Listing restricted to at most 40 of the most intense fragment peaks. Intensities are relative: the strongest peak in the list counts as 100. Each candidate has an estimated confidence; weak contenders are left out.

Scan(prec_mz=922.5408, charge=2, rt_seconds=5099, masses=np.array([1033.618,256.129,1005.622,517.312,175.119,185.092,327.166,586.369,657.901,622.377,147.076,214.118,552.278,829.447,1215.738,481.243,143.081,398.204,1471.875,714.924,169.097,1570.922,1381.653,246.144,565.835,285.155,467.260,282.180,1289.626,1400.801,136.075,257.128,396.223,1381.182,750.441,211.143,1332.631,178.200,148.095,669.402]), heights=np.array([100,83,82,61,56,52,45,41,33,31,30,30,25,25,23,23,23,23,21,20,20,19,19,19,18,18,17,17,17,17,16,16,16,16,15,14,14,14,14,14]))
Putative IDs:
- [Dimethyl]-ATLAQRPAPVPLANAVVQ - 0.90
Modifications: dimethylation on the N-terminus
Error: -0.5 ppm
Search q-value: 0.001
Organism: Mus musculus
Order taken from the database: A1-R6, P7-V10
Matched peaks: y1 = 147.076 | y2 = 246.144 | b6 = 669.402 | b10 = 1033.618 | b10 2+ = 517.312 | b11 2+ = 565.835 | b12 2+ = 622.377 | b13 2+ = 657.901 | b14 2+ = 714.924 | b15 2+ = 750.441 | a10 = 1005.622 | int PLA = 282.180 | int NAV = 285.155 | int PLAN = 396.223 | int PLANA = 467.260

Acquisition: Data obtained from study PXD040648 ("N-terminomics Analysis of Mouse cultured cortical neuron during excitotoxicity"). This one is from Mus musculus. The sample: strain: C57BL/6; material: primary cortical neurons (embryonic, 7 days in vitro); medium: neurobasal medium with B27; extract: N-terminal peptide enrichment (TAILS); fraction: fraction 1. The protein sample was treated with trypsin for digestion. Fragmentation by HCD; spectra measured on LTQ Orbitrap.